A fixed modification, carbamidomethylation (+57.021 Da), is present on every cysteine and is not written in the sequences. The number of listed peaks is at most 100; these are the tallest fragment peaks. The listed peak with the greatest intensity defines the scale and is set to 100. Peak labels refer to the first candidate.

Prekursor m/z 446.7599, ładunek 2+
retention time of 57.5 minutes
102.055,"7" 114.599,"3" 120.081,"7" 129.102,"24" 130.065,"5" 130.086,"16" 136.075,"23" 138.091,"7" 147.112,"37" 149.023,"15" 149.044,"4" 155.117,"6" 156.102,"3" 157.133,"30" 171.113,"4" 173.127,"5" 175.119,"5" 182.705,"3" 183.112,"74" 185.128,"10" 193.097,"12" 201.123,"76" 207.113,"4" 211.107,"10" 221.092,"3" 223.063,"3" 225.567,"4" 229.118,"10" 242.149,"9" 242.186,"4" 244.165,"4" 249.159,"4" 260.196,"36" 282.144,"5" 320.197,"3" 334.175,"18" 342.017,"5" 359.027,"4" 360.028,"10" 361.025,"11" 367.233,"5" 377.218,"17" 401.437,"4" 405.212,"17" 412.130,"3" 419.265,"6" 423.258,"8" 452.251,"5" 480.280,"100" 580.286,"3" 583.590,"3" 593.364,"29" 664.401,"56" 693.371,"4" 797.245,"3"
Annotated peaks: 147.112 y1, 260.196 y2, 423.258 y3, 480.280 y4, 593.364 y5, 664.401 y6, 229.118 b2, 129.102 y1-18, 130.086 y1-17, 242.186 y2-18, 211.107 b2-18, 282.144 b3-18, 452.251 b5-18, 102.055 a1, 201.123 a2, 157.133 internal-AI-28, 171.113 internal-VA, 185.128 internal-AI, 193.097 internal-GY-28, 221.092 internal-GY, 242.149 internal-AIG, 334.175 internal-IGY, 405.212 internal-AIGY, 136.075 imm. Y
Candidate: EVAIGYIK [almost certain, 99%]
Mods: none
Formula: C42H69N9O12
Precursor mass error: -1.5 ppm
Intensity explained: 70%
Stretches of unproven order: E1-V2

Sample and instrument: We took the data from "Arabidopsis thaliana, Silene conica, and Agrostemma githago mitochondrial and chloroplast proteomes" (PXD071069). Sample conditions: organism: Arabidopsis thaliana; strain: Col-0; material: purified chloroplasts from rosette leaves; time: about 9 weeks after sowing; medium: potting mix, short day (10 h light); extract: PreOmics iST lysis, S-trap tryptic digest. Protease used: trypsin. Precursors were fragmented using HCD; instrument: Q Exactive HF.